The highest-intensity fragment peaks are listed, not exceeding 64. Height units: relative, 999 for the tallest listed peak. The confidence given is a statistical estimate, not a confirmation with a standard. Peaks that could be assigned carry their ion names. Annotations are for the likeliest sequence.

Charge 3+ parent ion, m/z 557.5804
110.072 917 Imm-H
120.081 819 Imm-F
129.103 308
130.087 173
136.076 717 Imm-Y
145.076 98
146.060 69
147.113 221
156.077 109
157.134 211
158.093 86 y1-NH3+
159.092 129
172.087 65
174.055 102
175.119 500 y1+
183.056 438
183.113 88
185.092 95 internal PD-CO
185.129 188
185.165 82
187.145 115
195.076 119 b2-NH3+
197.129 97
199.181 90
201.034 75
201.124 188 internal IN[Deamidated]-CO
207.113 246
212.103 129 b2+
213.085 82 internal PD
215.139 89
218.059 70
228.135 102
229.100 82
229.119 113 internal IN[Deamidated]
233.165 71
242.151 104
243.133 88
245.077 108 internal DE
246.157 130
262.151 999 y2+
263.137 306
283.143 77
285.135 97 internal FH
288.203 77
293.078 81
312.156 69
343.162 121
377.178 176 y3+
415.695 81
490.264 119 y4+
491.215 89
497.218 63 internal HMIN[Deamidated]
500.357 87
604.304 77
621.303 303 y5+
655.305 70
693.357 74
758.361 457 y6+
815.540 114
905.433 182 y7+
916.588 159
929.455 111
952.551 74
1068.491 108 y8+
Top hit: NPDEFYFHMIN[Deamidated]SR (99%)
PTMs: deamidation on N11 | Molecular formula: C75H103N19O23S | Theoretical neutral mass: 1669.7195 Da | Mass error: -0.1 ppm | Matched intensity: 55% | Measured neutral mass: 1669.719 Da

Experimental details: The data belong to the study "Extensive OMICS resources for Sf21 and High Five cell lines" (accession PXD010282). The study's record names Spodoptera frugiperda and Trichoplusia ni. The sample: strain: Sf21; material: cells; extract: tryptic peptides, high pH reversed-phase prefractionated; method: MaxQuant Andromeda peak list, HCD FTMS. The proteins had been digested by trypsin. Where isotope peaks gave a fragment's charge, it was converted to its singly charged m/z.